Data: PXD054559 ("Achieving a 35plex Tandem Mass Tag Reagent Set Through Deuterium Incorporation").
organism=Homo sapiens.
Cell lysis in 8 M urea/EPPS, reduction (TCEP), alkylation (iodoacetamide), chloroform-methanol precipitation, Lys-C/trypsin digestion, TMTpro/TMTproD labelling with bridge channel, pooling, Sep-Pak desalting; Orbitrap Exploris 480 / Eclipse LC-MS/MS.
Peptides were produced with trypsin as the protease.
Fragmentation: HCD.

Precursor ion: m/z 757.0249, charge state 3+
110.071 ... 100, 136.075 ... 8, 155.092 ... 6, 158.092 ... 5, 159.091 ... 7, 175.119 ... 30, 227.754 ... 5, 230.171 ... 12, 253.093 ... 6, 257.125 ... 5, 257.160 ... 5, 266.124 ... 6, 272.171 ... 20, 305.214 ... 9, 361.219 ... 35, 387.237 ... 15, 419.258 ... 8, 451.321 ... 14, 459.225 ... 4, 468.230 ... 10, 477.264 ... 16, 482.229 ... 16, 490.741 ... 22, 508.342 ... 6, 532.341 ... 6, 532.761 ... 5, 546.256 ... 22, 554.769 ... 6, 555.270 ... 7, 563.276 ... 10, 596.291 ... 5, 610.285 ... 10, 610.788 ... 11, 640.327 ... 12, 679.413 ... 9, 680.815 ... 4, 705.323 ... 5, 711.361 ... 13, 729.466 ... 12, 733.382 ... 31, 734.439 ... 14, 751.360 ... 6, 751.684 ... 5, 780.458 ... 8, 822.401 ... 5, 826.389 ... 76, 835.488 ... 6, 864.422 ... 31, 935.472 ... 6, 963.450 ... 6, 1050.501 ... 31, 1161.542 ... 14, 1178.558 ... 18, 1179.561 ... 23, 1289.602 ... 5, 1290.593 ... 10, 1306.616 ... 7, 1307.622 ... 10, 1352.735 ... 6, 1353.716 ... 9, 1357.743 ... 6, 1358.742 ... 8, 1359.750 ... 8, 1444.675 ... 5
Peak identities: y1 (175.119); y3 (361.219); y5 (563.276); y7 (733.382); y8 (864.422); y9 (1050.501); y10 (1178.558); y11 (1306.616); b2 (477.264); b3 (640.327); b4 (711.361); b5 (826.389); b6 (963.450); b6^2+ (482.229); b7^2+ (546.256); b8^2+ (610.285); y1-NH3 (158.092); y2-NH3 (257.160); y10-NH3 (1161.542); y11-NH3 (1289.602); DH internal (253.093); QQ internal (257.125); HQ internal (266.124); imm(H) (110.071); imm(Y) (136.075); imm(W) (159.091); cleaved tag (305.214); b8^2+ M+1 (610.788); y10 M+1 (1179.561); y11 M+1 (1307.622)
Match: [TMTpro]-GDYADHQQWMGLSDSVR
Certainty: 99%
Modifications: a TMTpro tag on the N-terminus; Elemental formula: C91[13C]7H146N26[15N]2O32S; Protein: Gamma-crystallin D (CRYGD, P07320); Location: 61-77